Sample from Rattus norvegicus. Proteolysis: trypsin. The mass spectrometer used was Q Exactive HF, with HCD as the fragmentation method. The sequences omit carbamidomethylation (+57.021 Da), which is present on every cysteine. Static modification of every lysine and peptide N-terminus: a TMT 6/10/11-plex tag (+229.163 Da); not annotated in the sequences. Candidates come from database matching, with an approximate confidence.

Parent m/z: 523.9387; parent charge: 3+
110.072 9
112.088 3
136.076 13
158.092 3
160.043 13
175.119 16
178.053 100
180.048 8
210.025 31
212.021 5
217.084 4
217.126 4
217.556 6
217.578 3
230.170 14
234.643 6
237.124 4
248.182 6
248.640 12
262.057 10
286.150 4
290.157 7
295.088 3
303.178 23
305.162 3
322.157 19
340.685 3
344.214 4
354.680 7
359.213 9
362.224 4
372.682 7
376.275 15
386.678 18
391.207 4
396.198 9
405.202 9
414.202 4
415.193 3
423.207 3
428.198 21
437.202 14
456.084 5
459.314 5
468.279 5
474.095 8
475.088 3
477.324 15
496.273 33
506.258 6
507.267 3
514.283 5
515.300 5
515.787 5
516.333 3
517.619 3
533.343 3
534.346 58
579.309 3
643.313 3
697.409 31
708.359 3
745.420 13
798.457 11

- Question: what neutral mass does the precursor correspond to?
  1568.794 Da; that is (m/z − 1.00728) times 3.

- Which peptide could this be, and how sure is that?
  EHM[Oxidation]ETYGTK
How sure: near certain, 99%

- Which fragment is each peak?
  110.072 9 H immonium
112.088 3 unassigned
136.076 13 Y immonium
158.092 3 unassigned
160.043 13 unassigned
175.119 16 unassigned
178.053 100 unassigned
180.048 8 unassigned
210.025 31 unassigned
212.021 5 unassigned
217.084 4 unassigned
217.126 4 unassigned
217.556 6 unassigned
217.578 3 unassigned
230.170 14 cleaved tag
234.643 6 unassigned
237.124 4 unassigned
248.182 6 unassigned
248.640 12 b2++
262.057 10 unassigned
286.150 4 unassigned
290.157 7 unassigned
295.088 3 unassigned
303.178 23 unassigned
305.162 3 unassigned
322.157 19 b3++
340.685 3 unassigned
344.214 4 unassigned
354.680 7 unassigned
359.213 9 b1+
362.224 4 unassigned
372.682 7 unassigned
376.275 15 y1+
386.678 18 b4++
391.207 4 unassigned
396.198 9 unassigned
405.202 9 unassigned
414.202 4 unassigned
415.193 3 unassigned
423.207 3 unassigned
428.198 21 b5-H2O++
437.202 14 b5++
456.084 5 unassigned
459.314 5 y2-H2O+
468.279 5 a2+
474.095 8 unassigned
475.088 3 unassigned
477.324 15 y2+
496.273 33 b2+
506.258 6 unassigned
507.267 3 unassigned
514.283 5 unassigned
515.300 5 unassigned
515.787 5 unassigned
516.333 3 y3-H2O+
517.619 3 unassigned
533.343 3 unassigned
534.346 58 y3+
579.309 3 b3-CH4SO+
643.313 3 b3+
697.409 31 y4+
708.359 3 unassigned
745.420 13 unassigned
798.457 11 y5+

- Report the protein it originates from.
  Sterol carrier protein 2 (Scp2, P11915), residues 169 to 177; number of other genes with the same peptide: 1.

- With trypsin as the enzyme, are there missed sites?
  None present.

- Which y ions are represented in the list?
  y1, y2, y3, y4 and y5.

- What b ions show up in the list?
  b1, b2, b3, b4 and b5.